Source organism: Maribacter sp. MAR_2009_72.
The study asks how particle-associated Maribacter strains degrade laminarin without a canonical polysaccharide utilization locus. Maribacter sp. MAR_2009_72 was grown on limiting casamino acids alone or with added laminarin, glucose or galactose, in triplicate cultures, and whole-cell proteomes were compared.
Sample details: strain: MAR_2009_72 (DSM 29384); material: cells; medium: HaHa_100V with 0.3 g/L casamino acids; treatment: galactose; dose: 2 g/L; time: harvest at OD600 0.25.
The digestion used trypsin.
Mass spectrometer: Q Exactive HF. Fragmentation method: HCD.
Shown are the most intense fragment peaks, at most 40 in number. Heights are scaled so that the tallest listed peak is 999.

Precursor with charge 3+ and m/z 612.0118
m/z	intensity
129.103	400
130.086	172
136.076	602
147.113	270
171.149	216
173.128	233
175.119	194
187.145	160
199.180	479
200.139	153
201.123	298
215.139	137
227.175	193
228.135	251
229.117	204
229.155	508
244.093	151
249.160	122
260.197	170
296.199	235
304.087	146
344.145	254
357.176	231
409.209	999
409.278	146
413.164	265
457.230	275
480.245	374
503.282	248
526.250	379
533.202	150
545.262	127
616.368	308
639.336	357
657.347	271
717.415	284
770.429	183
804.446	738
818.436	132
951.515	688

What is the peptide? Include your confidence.
IIDDISLIFSTINELK (prob. 0.99)

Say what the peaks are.
147.113 (y1); 260.197 (y2); 503.282 (y4); 616.368 (y5); 717.415 (y6); 804.446 (y7); 951.515 (y8); 227.175 (b2); 457.230 (b4); 657.347 (b6); 770.429 (b7); 129.103 (y1-H2O); 130.086 (y1-NH3); 639.336 (b6-H2O); 199.180 (a2); 344.145 (internal IDD); 357.176 (internal INE)